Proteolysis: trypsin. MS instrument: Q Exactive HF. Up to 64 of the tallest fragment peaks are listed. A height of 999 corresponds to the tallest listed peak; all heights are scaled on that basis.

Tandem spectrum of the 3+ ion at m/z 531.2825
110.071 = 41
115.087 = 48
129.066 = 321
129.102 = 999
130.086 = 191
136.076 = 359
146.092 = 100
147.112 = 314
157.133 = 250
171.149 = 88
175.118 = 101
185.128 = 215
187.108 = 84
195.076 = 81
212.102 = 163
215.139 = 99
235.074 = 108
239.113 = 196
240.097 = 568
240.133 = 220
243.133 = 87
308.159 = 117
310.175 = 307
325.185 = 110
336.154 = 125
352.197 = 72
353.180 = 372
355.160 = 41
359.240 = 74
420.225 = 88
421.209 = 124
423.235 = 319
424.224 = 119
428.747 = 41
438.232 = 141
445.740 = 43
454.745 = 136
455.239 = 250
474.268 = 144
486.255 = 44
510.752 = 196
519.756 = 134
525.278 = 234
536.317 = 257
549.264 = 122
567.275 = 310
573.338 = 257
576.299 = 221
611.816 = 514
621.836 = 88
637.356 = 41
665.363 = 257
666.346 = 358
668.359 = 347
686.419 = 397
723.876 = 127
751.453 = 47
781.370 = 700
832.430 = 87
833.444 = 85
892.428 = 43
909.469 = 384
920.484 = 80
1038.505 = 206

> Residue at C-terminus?
Lysine, written K.

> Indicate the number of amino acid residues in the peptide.
Length: 13 residues.

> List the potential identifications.
QQLALEKDVEQYK (very strong, 99%)

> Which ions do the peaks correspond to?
{"y1-H2O": 129.102, "y6": 781.370, "b2-NH3": 240.097, "y10^2": 611.816, "y7": 909.469, "b3-NH3": 353.180, "Imm-Y": 136.076, "y5": 666.346, "y11^2": 668.359, "b4-H2O": 423.235, "y1": 147.112, "y4": 567.275, "y2": 310.175, "b6-H2O": 665.363, "b5-H2O": 536.317, "int. LA-CO": 157.133, "y7^2": 455.239, "precursor-H2O^3": 525.278, "y9^2": 576.299, "int. LA": 185.128, "y8": 1038.505, "b2-H2O": 239.113, "y8-H2O^2": 510.752, "y1-NH3": 130.086, "y3": 438.232, "b8-H2O^2": 454.745, "y8^2": 519.756, "y12-NH3^2": 723.876, "y3-NH3": 421.209, "y4-H2O": 549.264, "int. LE-CO": 215.139, "y3-H2O": 420.225, "int. LE": 243.133, "b3-H2O": 352.197, "int. LEKD": 486.255}

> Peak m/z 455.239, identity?
At m/z 455.239 the ion is y7^2, which denotes the last 7 residues (KDVEQYK), charge 2+.